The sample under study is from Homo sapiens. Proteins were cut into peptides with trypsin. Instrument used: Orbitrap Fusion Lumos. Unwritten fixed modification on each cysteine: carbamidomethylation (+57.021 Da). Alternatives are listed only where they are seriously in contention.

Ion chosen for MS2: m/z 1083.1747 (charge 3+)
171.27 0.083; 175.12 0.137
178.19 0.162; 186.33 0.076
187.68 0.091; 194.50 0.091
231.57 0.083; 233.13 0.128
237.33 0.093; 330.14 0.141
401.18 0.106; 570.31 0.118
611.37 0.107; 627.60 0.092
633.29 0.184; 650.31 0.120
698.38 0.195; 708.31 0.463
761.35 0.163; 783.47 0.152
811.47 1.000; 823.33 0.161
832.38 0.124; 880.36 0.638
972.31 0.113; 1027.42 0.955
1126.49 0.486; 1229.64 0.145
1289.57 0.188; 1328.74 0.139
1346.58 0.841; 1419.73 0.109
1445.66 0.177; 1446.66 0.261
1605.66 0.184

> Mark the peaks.
y1 (175.12); y6 (708.31); y7 (823.33); y8 (880.36); y9 (1027.42); y10 (1126.49); y11 (1289.57); y12 (1346.58); y14 (1605.66); b7 (698.38); b8 (811.47); b12 (1229.64); a8 (783.47); internal PYSAVD (633.29)

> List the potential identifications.
KALADAQIPYSAVDQACVGYVFGDSTCGQR (99%)